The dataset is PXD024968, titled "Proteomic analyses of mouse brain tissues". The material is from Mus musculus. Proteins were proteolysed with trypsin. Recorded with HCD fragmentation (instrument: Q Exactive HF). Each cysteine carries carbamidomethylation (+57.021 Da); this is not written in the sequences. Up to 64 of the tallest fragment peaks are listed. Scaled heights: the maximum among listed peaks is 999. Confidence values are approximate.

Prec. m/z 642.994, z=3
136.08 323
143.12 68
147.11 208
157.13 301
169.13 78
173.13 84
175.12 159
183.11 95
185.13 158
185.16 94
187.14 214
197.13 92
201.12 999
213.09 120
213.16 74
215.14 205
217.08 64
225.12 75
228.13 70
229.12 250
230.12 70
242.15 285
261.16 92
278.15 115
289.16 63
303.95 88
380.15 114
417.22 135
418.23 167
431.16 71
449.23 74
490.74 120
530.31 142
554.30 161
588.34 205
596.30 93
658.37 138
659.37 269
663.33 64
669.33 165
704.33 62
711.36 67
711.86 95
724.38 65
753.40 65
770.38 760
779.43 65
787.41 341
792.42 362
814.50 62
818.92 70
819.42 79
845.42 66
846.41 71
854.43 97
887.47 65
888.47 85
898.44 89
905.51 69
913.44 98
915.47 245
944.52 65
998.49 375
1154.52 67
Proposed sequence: IQIQWDEVQEQLQNR
Match confidence: confident, 99%
PTMs: none
Calculated mass: 1925.9595 Da
Explained intensity: 27%
Bond coverage: 9 of 14
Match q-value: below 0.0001
Protein: Dystrophin (Dmd, P11531)
Location: 2550-2564
Stretches of unproven order: I1-Q2, I3-E7
Peaks accounted for: 175.12 (y1), 225.12 (b2-NH3), 242.15 (b2), 289.16 (y2), 417.22 (y3), 431.16 (int WDE), 449.23 (y7-H2O++), 530.31 (y4), 658.37 (y5), 770.38 (y6-NH3), 787.41 (y6), 898.44 (y7-NH3), 913.44 (b7), 915.47 (y7)